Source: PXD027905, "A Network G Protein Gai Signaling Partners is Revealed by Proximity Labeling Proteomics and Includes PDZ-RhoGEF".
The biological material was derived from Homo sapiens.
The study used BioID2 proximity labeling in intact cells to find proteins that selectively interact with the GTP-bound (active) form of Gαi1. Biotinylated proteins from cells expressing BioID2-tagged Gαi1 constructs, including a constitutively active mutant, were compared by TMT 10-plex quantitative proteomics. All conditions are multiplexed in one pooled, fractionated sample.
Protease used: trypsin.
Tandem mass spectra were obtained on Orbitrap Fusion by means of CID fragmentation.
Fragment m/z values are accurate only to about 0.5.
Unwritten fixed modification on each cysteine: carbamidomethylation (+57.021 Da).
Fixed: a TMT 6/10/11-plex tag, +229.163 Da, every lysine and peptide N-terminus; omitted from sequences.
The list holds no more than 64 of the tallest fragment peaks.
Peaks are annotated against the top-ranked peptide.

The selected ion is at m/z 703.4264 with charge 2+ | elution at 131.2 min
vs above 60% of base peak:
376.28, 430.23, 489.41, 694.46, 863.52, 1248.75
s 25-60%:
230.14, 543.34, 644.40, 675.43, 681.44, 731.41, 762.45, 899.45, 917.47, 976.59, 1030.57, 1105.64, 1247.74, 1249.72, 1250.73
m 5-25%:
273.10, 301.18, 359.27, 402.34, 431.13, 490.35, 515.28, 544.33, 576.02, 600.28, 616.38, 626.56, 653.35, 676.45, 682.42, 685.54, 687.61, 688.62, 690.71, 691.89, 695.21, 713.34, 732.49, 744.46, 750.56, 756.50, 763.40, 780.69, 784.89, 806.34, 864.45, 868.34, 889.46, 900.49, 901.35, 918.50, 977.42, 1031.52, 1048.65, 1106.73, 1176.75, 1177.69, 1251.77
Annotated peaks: y1 at 376.28, y2 at 489.41, y3 at 675.43, y4 at 762.45, y5 at 863.52, y6 at 976.59, y7 at 1105.64, b1 at 301.18, b2 at 430.23, b3 at 543.34, b4 at 644.40, b5 at 731.41, b6 at 917.47, b7 at 1030.57, y1-17 at 359.27, y4-18 at 744.46, b5-18 at 713.34, b6-18 at 899.45, a2 at 402.34, a3 at 515.28, a4 at 616.38, a6 at 889.46, p-18^2 at 694.46, b2+i at 431.13, y2+i at 490.35, b3+i at 544.33, y3+i at 676.45, b5+i at 732.49, y4+i at 763.40, y5+i at 864.45, b6-18+i at 900.49, b6+i at 918.50, y6+i at 977.42, b7+i at 1031.52, y7+i at 1106.73
Possible identities: {"AELTSWIK": "firm, 99%"}
Mods: only the fixed ones; Formula: C60[13C]8H110N12[15N]2O17; Theoretical neutral mass: 1404.8382 Da; Mass error: +0.0 ppm; Backbone bonds with an ion: 7 of 7; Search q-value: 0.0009; From protein: Probable ATP-dependent RNA helicase DDX60 (DDX60, Q8IY21)